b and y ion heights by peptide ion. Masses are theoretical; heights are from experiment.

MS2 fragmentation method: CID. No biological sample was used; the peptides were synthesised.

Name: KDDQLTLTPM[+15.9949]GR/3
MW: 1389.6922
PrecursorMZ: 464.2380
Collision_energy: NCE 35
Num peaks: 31
175.119 5 y1
180.082 1 b3^2
190.092 1 y3^2
232.140 1 y2
238.618 9 y4^2
244.111 1 b4^2
244.129 1 b2
289.142 8 y5^2
300.653 1 b5^2
345.684 3 y6^2
351.177 10 b6^2
359.156 3 b3
379.176 7 y3
396.208 5 y7^2
407.719 6 b7^2
452.750 76 y8^2
458.243 100 b8^2
476.229 39 y4
487.215 3 b4
574.292 2 y10^2
577.276 13 y5
580.287 1 b10^2
600.299 6 b5
631.806 3 y11^2
690.360 5 y6
701.346 9 b6
791.408 1 y7
814.430 4 b7
904.492 1 y8
915.478 3 b8
1159.566 1 b10

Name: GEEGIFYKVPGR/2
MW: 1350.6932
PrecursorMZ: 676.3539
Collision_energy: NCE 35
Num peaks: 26
232.140 1 y2
316.114 4 b3
329.193 71 y3
360.214 1 y6^2
373.135 6 b4
428.262 55 y4
433.748 11 y7^2
486.219 11 b5
490.290 5 y8^2
512.261 1 b9^2
518.801 38 y9^2
556.357 36 y5
583.322 56 y10^2
589.298 1 b11^2
633.288 8 b6
647.843 4 y11^2
719.420 51 y6
796.351 10 b7
866.488 100 y7
924.446 7 b8
979.572 5 y8
1023.515 60 b9
1036.594 10 y9
1120.567 1 b10
1165.636 2 y10
1177.589 3 b11

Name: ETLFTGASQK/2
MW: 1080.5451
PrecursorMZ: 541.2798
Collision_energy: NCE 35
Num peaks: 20
231.098 6 b2
275.171 4 y2
296.158 1 y6^2
344.182 7 b3
362.203 31 y3
369.693 9 y7^2
426.235 10 y8^2
433.241 9 y4
476.759 1 y9^2
490.262 85 y5
491.250 29 b4
591.310 100 y6
592.298 38 b5
649.319 1 b6
720.356 5 b7
738.378 46 y7
807.388 1 b8
851.462 16 y8
935.447 3 b9
952.510 1 y9

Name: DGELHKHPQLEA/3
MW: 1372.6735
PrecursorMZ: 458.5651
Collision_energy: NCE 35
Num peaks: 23
173.056 1 b2
219.098 1 y2
302.098 1 b3
332.182 1 y3
340.672 1 b6^2
409.201 2 b7^2
411.727 1 y7^2
457.728 1 b8^2
480.257 1 y8^2
521.757 4 b9^2
536.799 2 y9^2
552.241 1 b5
557.293 2 y5
578.299 20 b10^2
601.320 2 y10^2
629.831 2 y11^2
642.820 100 b11^2
680.336 1 b6
694.352 1 y6
817.395 1 b7
822.447 1 y7
914.448 1 b8
1042.506 1 b9